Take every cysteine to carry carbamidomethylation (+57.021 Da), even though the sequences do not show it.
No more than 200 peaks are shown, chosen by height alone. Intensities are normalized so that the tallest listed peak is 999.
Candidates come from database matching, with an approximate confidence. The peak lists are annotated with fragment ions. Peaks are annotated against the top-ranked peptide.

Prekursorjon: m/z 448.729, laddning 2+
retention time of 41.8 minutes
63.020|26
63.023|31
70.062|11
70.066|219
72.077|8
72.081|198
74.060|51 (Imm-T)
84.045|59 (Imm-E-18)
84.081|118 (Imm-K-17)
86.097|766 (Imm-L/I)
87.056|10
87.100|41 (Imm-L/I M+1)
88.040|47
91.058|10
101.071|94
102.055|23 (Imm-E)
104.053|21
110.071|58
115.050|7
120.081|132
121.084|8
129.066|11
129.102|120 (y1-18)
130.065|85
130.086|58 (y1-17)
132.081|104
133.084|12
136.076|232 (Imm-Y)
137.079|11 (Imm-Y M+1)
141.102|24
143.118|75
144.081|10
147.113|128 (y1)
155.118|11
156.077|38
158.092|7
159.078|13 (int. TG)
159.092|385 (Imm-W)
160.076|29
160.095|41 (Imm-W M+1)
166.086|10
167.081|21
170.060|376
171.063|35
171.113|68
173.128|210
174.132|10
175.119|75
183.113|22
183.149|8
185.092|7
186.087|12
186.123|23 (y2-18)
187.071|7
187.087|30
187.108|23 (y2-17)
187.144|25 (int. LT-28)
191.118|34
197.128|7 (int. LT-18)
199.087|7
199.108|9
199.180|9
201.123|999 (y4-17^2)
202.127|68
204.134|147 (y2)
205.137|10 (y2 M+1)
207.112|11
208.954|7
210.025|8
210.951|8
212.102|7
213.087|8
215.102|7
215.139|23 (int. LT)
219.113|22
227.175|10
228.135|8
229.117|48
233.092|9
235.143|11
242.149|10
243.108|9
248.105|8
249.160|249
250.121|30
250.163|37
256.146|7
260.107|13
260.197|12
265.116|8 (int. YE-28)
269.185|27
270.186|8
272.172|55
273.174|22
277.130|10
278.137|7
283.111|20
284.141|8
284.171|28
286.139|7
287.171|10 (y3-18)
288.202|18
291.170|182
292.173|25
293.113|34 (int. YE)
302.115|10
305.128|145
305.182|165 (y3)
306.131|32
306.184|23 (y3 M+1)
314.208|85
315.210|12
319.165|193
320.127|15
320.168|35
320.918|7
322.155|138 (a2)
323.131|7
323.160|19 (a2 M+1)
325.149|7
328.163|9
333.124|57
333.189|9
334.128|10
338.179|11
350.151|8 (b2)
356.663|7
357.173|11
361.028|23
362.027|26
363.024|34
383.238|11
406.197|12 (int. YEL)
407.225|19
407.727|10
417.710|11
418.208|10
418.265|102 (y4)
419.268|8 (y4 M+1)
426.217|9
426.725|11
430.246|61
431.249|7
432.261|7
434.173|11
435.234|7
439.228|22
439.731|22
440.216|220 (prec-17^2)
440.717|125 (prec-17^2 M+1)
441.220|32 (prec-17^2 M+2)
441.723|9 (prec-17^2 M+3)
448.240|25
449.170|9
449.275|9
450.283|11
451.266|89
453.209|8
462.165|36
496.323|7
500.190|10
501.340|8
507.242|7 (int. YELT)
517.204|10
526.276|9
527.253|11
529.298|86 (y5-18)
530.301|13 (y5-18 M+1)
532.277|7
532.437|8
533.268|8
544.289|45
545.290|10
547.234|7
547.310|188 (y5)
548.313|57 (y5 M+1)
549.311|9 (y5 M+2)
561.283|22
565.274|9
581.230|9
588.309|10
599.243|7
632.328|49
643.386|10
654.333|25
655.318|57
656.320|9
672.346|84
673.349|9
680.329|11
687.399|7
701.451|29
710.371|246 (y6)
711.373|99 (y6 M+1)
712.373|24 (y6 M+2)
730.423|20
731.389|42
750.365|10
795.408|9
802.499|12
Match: WYELTGK
Conf.: very strong
Modified residues: none
Elemental formula: C43H61N9O12
Theoretical neutral mass: 895.4440 Da
Backbone bonds with an ion: 6 of 6
Source protein: Sulfolipid biosynthesis protein SqdB (sqdB, P73128)
Location: 60-66
Order not fixed by the main ion series: none

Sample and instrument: Biological source: Synechocystis sp. PCC 6803 substr. GT-S. Conditions of this sample: treatment: BS3 chemical cross-linking. Protein cleavage by trypsin. Mass spectrometer: Q Exactive HF.